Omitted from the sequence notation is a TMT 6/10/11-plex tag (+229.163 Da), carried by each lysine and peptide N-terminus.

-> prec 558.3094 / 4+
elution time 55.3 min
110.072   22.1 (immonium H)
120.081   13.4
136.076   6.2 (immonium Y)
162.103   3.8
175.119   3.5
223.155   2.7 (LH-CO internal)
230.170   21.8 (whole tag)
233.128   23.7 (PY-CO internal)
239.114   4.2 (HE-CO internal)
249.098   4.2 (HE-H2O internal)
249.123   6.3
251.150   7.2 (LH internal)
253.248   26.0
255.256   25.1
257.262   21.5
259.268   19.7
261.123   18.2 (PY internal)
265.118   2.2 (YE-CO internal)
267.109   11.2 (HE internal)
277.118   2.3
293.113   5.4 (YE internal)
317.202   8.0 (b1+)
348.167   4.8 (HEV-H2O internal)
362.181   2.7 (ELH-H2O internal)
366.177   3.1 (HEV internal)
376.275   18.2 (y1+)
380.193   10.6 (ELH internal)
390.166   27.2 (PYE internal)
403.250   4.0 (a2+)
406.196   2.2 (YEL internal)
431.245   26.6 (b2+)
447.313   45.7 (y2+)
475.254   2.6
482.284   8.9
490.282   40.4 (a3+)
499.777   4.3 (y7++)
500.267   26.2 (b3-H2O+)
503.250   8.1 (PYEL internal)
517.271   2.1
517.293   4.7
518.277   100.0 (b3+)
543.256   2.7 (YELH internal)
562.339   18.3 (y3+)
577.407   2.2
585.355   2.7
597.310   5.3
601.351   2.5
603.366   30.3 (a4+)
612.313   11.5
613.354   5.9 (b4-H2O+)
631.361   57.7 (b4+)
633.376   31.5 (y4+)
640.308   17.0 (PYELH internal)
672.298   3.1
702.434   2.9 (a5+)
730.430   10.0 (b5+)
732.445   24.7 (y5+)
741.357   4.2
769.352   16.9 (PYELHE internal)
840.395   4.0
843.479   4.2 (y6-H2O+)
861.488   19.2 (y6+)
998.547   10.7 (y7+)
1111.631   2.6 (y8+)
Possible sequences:
1) SNSLVPYELHEVADAK	99%
Mods: only the fixed ones; Chemical formula: C94[13C]8H162N22[15N]2O31; Calculated mass: 2229.2047 Da; Explained intensity: 80%; Precursor neutral mass: 2229.208 Da

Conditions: The sample was sourced from Lathyrus oleraceus subsp. oleraceus. Digestion of the proteins employed trypsin. Spectra were acquired on Q Exactive.